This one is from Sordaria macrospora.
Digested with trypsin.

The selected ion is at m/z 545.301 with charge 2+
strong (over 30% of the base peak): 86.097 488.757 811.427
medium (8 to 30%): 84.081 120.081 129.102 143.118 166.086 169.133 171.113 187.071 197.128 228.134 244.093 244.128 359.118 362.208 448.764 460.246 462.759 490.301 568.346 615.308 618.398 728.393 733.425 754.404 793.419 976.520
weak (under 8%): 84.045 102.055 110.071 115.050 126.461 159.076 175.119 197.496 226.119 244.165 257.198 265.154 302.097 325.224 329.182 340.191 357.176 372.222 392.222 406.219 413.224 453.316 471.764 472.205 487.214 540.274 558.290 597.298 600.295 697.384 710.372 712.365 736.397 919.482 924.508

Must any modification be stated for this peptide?
No, nothing to report.

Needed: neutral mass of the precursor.
1088.587 Da; that is (m/z − 1.00728) times 2.

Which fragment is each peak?
166.086 y1 +F | 265.154 y2 +V | 362.208 y3 +P | 490.301 y4 +K | 618.398 y5 +K | 733.425 y6 +D | 919.482 y8 +GE | 460.246 y8 2+ | 976.520 y9 +G | 488.757 y9 2+ | 171.113 b2 +LG | 228.134 b3 +G | 357.176 b4 +E | 472.205 b5 +D | 600.295 b6 +K | 728.393 b7 +K | 413.224 b8 2+ +P | 924.508 b9 +V | 462.759 b9 2+ | 710.372 b7-H2O | 143.118 a2 | 329.182 a4 | 115.050 int GG | 159.076 int GE-CO | 169.133 int PV-CO | 187.071 int GE | 197.128 int PV | 244.093 int GGE | 244.128 int DK | 257.198 int KK | 302.097 int GED | 325.224 int KPV | 359.118 int GGED | 372.222 int DKK | 453.316 int KKPV | 84.045 imm E-H2O | 84.081 imm K-NH3 | 86.097 imm L/I | 102.055 imm E | 120.081 imm F

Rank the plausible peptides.
LGGEDKKPVF 99%

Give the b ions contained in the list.
b2, b3, b4, b5, b6, b7, b8 and b9.

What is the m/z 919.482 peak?
m/z 919.482 is due to y8, that is, the last 8 residues (GEDKKPVF), charge 1+.